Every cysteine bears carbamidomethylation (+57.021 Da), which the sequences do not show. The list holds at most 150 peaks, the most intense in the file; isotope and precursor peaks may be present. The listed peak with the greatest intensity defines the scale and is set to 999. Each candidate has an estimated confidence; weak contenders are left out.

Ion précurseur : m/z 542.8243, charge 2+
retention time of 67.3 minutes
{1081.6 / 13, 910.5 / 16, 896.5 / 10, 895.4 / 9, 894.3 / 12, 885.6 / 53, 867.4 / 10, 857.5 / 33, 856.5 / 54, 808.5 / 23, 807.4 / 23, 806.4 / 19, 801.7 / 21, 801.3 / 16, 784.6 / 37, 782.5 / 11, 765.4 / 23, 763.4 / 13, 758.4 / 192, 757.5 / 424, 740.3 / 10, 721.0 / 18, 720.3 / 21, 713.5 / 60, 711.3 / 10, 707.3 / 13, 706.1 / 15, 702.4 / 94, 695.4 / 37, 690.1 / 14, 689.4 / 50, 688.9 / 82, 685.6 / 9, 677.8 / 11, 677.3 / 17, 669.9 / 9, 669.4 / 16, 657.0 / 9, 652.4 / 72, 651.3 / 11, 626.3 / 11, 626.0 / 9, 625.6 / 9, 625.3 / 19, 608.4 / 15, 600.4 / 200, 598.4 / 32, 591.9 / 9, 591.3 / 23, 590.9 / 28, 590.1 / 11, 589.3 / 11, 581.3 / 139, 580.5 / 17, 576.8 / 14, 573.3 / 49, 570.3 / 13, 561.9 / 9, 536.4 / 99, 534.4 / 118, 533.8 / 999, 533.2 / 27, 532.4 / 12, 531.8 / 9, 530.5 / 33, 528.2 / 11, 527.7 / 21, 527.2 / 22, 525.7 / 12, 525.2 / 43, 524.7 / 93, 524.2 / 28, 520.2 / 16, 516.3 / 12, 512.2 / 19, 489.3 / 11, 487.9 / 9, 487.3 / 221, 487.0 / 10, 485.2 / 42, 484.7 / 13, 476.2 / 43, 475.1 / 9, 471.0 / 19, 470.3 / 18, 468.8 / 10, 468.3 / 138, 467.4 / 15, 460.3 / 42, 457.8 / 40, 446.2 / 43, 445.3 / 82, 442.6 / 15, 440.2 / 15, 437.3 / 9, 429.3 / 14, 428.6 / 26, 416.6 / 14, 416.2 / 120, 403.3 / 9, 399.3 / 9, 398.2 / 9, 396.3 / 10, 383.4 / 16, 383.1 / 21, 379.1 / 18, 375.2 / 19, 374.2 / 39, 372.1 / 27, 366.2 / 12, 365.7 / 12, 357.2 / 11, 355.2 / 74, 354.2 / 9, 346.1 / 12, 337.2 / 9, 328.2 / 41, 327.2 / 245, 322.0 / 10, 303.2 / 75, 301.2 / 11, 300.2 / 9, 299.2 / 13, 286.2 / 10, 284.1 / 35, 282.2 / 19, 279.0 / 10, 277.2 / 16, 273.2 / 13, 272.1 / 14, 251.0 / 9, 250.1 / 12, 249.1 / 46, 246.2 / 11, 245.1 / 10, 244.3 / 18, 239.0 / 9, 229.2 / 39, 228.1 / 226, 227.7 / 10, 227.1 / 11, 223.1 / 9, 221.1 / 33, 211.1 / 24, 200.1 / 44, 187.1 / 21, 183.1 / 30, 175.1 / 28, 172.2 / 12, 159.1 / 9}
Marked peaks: 175.1 [y1 +R], 303.2 [y2 +Q], 416.2 [y3 +L], 487.3 [y4 +A], 600.4 [y5 +L], 713.5 [y6 +L], 784.6 [y7 +A], 885.6 [y8 +T], 200.1 [b2 +QA], 372.1 [b4 +TA], 485.2 [b5 +L], 598.4 [b6 +L], 183.1 [b2-NH3], 284.1 [b3-NH3], 355.2 [b4-NH3], 468.3 [b5-NH3], 581.3 [b6-NH3], 652.4 [b7-NH3], 533.8 [precursor-H2O++]
Leading candidate: QATALLALQR (firm)
Precursor error: -5.5 ppm
Explained intensity: 39%
Bonds covered: 8 of 9
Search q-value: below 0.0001
Species: Prymnesium parvum
Neutral mass: 1083.634 Da
Order not shown by the fragments: Q1-A2

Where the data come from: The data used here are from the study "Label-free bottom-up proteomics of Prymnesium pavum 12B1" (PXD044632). Taxon: Prymnesium parvum. Experimental condition: strain: 12B1; material: lyophilized cell pellet; extract: tryptic peptides (urea/SDS lysate). The digestion used trypsin. Note that the data were acquired on Orbitrap Fusion with CID fragmentation. Low-resolution MS/MS; allow 0.5 m/z on fragment masses.